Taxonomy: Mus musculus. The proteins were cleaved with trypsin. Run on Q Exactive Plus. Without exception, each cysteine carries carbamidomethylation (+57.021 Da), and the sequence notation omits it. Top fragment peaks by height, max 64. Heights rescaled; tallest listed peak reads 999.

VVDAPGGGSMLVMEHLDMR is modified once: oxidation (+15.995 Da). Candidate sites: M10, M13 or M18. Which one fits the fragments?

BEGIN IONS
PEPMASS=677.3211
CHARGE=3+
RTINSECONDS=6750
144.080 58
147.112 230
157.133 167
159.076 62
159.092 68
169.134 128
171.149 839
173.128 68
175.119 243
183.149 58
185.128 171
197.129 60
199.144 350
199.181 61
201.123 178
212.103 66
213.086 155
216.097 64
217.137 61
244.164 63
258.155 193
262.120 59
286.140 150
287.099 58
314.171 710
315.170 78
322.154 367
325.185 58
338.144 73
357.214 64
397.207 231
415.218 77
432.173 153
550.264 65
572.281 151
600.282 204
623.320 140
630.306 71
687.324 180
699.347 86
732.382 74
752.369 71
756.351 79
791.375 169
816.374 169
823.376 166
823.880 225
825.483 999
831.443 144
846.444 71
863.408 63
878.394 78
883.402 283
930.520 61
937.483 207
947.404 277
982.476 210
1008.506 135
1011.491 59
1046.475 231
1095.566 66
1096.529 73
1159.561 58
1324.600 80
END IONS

A fit to y2 at 322.154, y5 at 687.324 and y6 at 816.374 is obtained with M18 and not with M13. The fragment evidence, y2 at 322.154, y7 at 947.404 and y8 at 1046.475, agrees with M18 but not with M10. The site of modification is M18; the peptide is VVDAPGGGSMLVMEHLDM(+15.99)R.

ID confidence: very high, 99%
Peak assignments: y1 at 175.119 | y2 at 322.154 | y4 at 550.264 | y5 at 687.324 | y6 at 816.374 | y7 at 947.404 | y8 at 1046.475 | y9 at 1159.561 | y15(2+) at 823.376 | b2 at 199.144 | b3 at 314.171 | y2-CH4SO at 258.155 | y6-CH4SO at 752.369 | y7-CH4SO at 883.402 | y8-CH4SO at 982.476 | y9-CH4SO at 1095.566 | y15-CH4SO(2+) at 791.375 | a2 at 171.149 | int PGG at 212.103 | int VDA at 286.140 | y15(2+) iso1 at 823.880